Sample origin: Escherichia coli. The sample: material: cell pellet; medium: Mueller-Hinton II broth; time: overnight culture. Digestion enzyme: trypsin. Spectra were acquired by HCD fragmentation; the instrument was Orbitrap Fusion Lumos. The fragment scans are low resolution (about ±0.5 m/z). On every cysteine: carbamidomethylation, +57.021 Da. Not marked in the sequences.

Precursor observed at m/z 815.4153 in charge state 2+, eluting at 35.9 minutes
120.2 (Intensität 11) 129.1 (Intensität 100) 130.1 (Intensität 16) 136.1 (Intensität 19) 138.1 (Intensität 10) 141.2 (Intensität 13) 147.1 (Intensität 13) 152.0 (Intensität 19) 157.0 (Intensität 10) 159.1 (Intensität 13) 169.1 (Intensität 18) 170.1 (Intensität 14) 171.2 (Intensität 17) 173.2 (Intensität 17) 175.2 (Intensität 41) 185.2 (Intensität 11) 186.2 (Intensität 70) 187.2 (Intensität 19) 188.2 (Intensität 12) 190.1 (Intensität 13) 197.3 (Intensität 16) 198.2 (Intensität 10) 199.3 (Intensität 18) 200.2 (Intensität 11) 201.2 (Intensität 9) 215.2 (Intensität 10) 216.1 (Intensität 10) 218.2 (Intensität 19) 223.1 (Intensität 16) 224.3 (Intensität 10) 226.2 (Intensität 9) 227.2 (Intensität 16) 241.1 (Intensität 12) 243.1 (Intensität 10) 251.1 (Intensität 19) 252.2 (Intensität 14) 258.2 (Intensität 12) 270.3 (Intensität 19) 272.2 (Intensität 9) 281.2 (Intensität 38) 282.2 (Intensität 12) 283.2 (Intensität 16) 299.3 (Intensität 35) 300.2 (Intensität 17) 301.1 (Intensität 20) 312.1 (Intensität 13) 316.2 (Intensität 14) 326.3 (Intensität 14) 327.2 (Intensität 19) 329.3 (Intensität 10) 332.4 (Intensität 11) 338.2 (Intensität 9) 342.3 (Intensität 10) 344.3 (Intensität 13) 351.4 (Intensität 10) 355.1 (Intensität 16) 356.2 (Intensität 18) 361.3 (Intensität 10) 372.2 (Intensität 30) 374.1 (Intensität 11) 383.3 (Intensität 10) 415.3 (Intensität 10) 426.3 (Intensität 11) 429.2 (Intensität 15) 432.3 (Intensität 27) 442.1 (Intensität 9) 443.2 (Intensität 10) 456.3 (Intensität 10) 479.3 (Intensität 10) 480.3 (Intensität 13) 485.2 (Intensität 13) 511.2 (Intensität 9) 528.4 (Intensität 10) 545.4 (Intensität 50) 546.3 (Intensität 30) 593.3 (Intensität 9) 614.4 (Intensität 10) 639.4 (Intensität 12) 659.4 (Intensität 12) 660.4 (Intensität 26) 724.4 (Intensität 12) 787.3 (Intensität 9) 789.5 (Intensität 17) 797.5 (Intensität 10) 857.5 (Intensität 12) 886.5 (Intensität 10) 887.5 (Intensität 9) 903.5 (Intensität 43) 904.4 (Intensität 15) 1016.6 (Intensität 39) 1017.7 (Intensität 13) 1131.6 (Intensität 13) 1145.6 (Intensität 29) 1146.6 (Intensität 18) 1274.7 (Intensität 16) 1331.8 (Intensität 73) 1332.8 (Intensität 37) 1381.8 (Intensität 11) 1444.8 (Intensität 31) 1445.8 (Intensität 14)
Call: GKLGEELNEDIAWR, 0.99
Modified residues: none
Elemental formula: C71H112N20O24
Monoisotopic mass: 1628.8158 Da
Error: +0.1 ppm
Cleavages seen: 12 of 13
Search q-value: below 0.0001
Order not shown by the fragments: G1-K2
Matched peaks: 159.1 imm. W | 169.1 b2-NH3 | 175.2 y1 | 186.2 b2 | 281.2 b3-H2O | 299.3 b3 | 338.2 b4-H2O | 344.3 y2-NH3 | 356.2 b4 | 361.3 y2 | 432.3 y3 | 485.2 b5 | 528.4 y4-NH3 | 545.4 y4 | 614.4 b6 | 660.4 y5 | 789.5 y6 | 886.5 y7-NH3 | 903.5 y7 | 904.4 y7 13C | 1016.6 y8 | 1017.7 y8 13C | 1145.6 y9 | 1146.6 y9 13C | 1274.7 y10 | 1331.8 y11 | 1332.8 y11 13C | 1444.8 y12 | 1445.8 y12 13C